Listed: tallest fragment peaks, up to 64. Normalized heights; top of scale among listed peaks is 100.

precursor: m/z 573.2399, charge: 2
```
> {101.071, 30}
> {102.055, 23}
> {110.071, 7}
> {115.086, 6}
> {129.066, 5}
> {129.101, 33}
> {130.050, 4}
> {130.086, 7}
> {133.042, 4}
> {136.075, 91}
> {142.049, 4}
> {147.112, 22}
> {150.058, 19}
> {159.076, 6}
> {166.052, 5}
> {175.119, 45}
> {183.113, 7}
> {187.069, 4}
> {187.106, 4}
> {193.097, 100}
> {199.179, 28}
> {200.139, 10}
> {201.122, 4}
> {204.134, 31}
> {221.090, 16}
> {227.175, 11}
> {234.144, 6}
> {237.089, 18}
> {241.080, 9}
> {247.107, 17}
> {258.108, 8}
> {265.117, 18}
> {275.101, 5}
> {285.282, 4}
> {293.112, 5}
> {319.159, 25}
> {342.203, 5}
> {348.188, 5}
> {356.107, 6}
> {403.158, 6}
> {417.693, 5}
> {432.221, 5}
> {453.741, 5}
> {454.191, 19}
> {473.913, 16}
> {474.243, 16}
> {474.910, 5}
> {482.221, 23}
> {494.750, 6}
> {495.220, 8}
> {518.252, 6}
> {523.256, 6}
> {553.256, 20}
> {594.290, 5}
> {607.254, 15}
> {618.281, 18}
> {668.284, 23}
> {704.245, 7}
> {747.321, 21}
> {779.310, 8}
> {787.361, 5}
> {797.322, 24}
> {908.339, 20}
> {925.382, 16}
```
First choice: GYQQ(deam)DAYDGK (0.95)
Modified residues: deamidation on Q4
Monoisotopic mass: 1144.4673 Da
Explained intensity: 53%
Backbone bonds with an ion: 8 of 9
Order not shown by the fragments: G1-Y2
Ion assignments:
| m/z | ion |
|---|---|
| 101.071 | immonium Q |
| 129.101 | y1-H2O+ |
| 130.086 | y1-NH3+ |
| 136.075 | immonium Y |
| 147.112 | y1+ |
| 159.076 | internal-DA-CO |
| 187.069 | internal-DA |
| 187.106 | y2-NH3+ |
| 193.097 | a2+ |
| 204.134 | y2+ |
| 221.090 | b2+ |
| 258.108 | internal-QQ(deam) |
| 319.159 | y3+ |
| 454.191 | y8-H2O++ |
| 482.221 | y4+ |
| 553.256 | y5+ |
| 668.284 | y6+ |
| 779.310 | y7-H2O+ |
| 797.322 | y7+ |
| 925.382 | y8+ |

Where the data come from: Species of origin: Homo sapiens. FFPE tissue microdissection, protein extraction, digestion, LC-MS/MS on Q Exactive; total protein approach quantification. The sample: material: colorectal tissue, microdissected cells (FFPE); clinical group: cancer. Which fragmentation method? HCD.